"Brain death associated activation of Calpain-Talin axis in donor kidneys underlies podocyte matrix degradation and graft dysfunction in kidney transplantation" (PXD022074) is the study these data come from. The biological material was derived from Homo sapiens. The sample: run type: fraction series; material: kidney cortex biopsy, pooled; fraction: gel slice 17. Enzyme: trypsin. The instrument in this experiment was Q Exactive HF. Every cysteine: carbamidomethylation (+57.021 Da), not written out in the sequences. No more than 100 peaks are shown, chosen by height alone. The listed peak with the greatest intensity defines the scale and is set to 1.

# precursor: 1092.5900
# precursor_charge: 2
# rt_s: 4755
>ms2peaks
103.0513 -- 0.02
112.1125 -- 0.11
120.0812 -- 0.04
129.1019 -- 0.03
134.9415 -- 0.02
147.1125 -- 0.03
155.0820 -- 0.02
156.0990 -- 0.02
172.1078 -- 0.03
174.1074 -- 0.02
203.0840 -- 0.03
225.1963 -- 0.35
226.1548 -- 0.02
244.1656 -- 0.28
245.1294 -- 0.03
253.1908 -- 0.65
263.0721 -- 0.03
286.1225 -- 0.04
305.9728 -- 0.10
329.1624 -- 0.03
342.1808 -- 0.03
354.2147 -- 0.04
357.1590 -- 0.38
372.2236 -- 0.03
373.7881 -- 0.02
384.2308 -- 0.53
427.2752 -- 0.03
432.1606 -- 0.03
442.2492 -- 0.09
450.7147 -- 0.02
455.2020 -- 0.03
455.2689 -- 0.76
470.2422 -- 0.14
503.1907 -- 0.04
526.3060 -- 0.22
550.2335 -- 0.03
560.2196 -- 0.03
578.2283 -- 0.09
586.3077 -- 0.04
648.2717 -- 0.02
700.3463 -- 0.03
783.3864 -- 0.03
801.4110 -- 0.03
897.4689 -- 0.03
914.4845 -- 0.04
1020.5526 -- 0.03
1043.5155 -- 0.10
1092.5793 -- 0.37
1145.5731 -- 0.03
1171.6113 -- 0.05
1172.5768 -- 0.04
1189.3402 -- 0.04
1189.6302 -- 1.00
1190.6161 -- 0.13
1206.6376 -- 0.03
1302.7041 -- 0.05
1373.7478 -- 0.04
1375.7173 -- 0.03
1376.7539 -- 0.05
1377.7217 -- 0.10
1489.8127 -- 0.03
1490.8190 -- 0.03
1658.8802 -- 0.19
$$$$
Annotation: a1 = 112.1125, immonium F = 120.0812, y1-H2O = 129.1019, y1 = 147.1125, internal PG = 155.0820, internal MA = 203.0840, a2 = 225.1963, internal LM = 245.1294, b2 = 253.1908, internal PGM = 286.1225, internal PPF = 342.1808, internal APGM = 357.1590, b3 = 384.2308, a4 = 427.2752, b4 = 455.2689, internal PGMAI = 470.2422, b5 = 526.3060, y10-H2O++ = 586.3077, internal PPFIMN = 700.3463, parent++ = 1092.5793, y10-H2O = 1171.6113, y11 = 1302.7041, y12 = 1373.7478, y15 = 1658.8802
Possible sequences:
  (+26.02)-ILMAAPGMAIPPFIMNTLEK - 40%